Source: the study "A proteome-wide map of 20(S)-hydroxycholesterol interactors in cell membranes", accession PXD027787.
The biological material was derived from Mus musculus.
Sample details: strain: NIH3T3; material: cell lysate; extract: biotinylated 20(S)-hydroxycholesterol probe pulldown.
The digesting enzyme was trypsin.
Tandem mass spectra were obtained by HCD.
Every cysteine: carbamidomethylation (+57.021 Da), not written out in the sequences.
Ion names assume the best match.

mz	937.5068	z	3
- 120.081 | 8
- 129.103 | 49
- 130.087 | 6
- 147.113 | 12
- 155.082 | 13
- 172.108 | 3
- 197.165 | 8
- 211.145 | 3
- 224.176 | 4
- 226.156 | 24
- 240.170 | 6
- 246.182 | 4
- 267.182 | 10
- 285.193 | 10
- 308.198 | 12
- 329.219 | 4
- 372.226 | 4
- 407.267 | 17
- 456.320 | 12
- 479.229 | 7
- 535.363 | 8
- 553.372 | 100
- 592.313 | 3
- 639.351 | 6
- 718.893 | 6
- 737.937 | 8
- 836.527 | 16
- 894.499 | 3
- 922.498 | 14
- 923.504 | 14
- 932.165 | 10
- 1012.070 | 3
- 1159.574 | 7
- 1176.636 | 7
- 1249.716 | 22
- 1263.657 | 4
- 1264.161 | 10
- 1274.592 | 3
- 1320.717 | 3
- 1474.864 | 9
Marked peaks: y1 +K (147.113), y2 +V (246.182), y4 +PL (456.320), y5 +P (553.372), y8 +PSV (836.527), y12 (1249.716), y14 +PK (1474.864), y14(2+) (737.937), y19(2+) (1012.070), y22(2+) +AEE (1176.636), y24(2+) +SS (1263.657), b1 +[Carbamyl]-K (172.108), b2 +L (285.193), b3 +S (372.226), y1-H2O (129.103), y1-NH3 (130.087), b2-H2O (267.182), internal PL (211.145), internal PK (226.156), internal PPL (308.198), internal VPPL (407.267), internal PKPSQT (639.351), imm. F (120.081), y24(2+) M+1 (1264.161)
Match: [Carbamyl]-KLSSAEETAFQTPKPSQTPSVPPLVK - unlikely